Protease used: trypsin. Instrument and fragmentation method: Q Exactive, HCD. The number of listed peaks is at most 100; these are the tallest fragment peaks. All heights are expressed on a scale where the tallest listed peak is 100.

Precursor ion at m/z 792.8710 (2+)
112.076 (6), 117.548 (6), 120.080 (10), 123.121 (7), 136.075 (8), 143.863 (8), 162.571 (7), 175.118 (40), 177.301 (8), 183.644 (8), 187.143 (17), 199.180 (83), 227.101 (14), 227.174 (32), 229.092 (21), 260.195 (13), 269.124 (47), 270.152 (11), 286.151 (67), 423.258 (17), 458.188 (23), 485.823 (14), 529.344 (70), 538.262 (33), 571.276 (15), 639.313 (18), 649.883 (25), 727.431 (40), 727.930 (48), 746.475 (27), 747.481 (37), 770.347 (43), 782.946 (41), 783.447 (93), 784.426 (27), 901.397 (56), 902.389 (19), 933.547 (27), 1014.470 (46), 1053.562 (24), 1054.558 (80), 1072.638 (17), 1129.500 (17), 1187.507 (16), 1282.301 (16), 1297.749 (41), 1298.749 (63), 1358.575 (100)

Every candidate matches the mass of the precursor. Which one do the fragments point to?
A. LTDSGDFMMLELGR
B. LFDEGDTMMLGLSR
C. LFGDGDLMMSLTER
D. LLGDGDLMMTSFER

LLGDGDLMMTSFER (D). The counts of b and y ions that match are 1 for A, 1 for B, 1 for C and 10 for D.

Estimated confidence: 0.99
Assignments:
  120.08 Imm-F
  175.12 y1+
  199.18 a2+
  227.17 b2+
  286.15 y2-H2O+
  538.26 y4+
  571.28 b6+
  639.31 y5+
  770.35 y6+
  901.40 y7+
  1014.47 y8+
  1129.50 y9+
  1358.58 y12+